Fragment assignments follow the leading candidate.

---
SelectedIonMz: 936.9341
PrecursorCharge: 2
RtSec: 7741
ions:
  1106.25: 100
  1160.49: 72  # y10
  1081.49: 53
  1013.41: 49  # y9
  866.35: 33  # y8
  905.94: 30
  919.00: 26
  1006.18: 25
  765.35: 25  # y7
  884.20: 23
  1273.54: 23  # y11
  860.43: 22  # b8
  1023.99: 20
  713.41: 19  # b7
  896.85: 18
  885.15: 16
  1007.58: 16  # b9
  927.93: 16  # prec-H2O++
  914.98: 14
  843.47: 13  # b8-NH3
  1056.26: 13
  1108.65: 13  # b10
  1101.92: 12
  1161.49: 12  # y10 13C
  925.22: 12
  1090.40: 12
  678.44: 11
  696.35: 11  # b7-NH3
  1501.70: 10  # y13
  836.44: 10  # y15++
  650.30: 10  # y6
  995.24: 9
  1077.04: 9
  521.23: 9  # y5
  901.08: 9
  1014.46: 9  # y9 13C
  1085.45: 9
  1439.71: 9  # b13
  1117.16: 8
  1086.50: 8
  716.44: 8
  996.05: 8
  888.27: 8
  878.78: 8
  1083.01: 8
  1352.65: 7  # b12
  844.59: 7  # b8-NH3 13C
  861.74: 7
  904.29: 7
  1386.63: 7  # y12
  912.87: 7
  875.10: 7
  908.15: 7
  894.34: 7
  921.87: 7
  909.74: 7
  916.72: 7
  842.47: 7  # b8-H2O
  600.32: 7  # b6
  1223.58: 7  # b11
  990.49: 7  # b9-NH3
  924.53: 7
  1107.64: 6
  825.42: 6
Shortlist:
- SNAVDLLFFTDESGDSR [confident, 99%]
Mods: none
Chemical formula: C80H121N21O31
Explained intensity: 43%
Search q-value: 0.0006
From protein: Complement C1r subcomponent (C1R, P00736)
Precursor neutral mass: 1871.854 Da

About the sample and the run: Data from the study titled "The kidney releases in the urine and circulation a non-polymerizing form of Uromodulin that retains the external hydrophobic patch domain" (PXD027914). The specimen is from Homo sapiens. Sample details: method: Orbitrap Fusion Lumos, trypsin digest, CID. The peptides come from proteins digested with trypsin. MS2 fragmentation method: CID. Fragment m/z values are accurate only to about 0.5.